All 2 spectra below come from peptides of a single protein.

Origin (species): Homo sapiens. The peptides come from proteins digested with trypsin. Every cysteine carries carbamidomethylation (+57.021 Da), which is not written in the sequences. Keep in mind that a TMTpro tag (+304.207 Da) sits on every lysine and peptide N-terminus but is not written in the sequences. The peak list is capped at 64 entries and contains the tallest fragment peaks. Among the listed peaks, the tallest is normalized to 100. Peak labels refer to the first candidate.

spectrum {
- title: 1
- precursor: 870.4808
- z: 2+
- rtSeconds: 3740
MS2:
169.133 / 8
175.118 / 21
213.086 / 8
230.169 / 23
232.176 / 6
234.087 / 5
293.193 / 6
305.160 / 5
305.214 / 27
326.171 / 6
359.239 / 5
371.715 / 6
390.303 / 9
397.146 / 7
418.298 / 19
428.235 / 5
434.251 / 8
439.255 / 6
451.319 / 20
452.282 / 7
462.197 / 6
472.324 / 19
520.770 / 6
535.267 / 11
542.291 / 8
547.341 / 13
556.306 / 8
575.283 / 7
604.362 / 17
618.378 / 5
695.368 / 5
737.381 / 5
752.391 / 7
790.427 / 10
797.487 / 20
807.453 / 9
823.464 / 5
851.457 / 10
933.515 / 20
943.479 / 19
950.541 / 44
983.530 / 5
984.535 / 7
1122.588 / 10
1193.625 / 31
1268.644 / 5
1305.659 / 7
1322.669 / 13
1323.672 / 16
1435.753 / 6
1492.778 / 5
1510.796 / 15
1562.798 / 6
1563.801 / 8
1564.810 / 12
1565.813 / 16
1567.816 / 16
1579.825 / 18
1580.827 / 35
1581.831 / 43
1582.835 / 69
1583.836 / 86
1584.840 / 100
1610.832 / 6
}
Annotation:
y1 +R 175.118
y3 +LA 359.239
y4 +L 472.324
y7 +PVE 797.487
y8 +H[Oxidation] 950.541
y10 +GD 1122.588
y11 +A 1193.625
y12 +E 1322.669
b1 +L 418.298
b2 +E 547.341
b3 +A 618.378
b5 +GD 790.427
b6 +H[Oxidation] 943.479
b7^2 +P 520.770
b9 +VE 1268.644
y8-17 933.515
a1 390.303
int(PVE) 326.171
int(AGDH[Oxidation]) 397.146
int(PVEL) 439.255
whole tag 305.214
y12+i 1323.672
Peptide: LEAGDH[Oxidation]PVELLAR (0.90)

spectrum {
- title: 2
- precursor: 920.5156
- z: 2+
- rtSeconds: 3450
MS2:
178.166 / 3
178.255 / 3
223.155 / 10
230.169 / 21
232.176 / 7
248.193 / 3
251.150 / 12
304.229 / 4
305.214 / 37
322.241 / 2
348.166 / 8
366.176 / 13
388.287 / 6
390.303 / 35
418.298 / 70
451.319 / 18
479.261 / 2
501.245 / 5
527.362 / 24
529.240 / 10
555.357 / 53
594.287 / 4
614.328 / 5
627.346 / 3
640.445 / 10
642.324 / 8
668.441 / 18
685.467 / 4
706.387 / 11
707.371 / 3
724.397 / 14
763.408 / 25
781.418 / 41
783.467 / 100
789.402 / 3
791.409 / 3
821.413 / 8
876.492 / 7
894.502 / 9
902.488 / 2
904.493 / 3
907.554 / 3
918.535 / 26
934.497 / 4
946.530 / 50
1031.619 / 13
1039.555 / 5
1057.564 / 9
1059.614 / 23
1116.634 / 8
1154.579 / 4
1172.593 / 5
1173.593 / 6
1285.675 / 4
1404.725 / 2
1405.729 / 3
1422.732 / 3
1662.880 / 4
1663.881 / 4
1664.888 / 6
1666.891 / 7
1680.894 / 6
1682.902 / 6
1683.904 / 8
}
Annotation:
y1 +K 451.319
y3 +P[Oxidation]C 724.397
y4 +G 781.418
y5 +I 894.502
y6 +Y 1057.564
y7 +D 1172.593
y8 +L 1285.675
y9 +H 1422.732
b1 +L 418.298
b2 +H 555.357
b3 +L 668.441
b4 +D 783.467
b5 +Y 946.530
b6 +I 1059.614
b7 +G 1116.634
y3-18 706.387
y3-17 707.371
y4-18 763.408
y7-18 1154.579
y9-18 1404.725
a1 390.303
a2 527.362
a3 640.445
a5 918.535
a6 1031.619
int(HL-28) 223.155
int(HL) 251.150
int(HLD) 366.176
int(HLDY) 529.240
whole tag 305.214
y7+i 1173.593
y9-18+i 1405.729
Peptide: LHLDYIGP[Oxidation]CK (0.90)

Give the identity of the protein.
SPARC (SPARC, P09486).

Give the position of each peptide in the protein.
LHLDYIGPCK (141-150), LEAGDHPVELLAR (206-218).

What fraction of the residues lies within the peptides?
8% of the sequence (23 out of 303 residues).